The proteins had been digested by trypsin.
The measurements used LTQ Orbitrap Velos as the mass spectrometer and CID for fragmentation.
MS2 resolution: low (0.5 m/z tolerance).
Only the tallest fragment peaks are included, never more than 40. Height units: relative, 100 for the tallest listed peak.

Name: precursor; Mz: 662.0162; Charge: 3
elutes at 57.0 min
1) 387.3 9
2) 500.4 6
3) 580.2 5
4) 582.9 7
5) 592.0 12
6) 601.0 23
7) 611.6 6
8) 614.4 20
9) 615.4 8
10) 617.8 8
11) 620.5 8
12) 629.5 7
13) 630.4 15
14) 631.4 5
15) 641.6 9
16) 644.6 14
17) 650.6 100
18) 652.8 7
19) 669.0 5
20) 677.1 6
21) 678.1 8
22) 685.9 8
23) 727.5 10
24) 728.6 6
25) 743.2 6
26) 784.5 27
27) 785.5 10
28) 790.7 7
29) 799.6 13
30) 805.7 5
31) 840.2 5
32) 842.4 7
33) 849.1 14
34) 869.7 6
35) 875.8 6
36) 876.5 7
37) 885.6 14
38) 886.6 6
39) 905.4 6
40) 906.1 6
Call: DLKGDTPDEQTGINIVLR
Reliability: very high, 99%
Also possible: n/a
Modified residues: none | Molecular formula: C84H142N24O31 | Share of listed intensity explained: 47% | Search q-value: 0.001
Explained peaks: 784.5 y7 | 601.0 b11 2+ | 614.4 y5 | 630.4 b6 | 849.1 b16 2+ | 885.6 y8 | 799.6 b15 2+ | 592.0 b11-H2O 2+ | 727.5 y6 | 785.5 y7 isotope | 387.3 y3 | 615.4 y5 isotope | 685.9 b13 2+ | 678.1 y12 2+ | 842.4 b8 | 500.4 y4 | 886.6 y8 isotope | 631.4 b6 isotope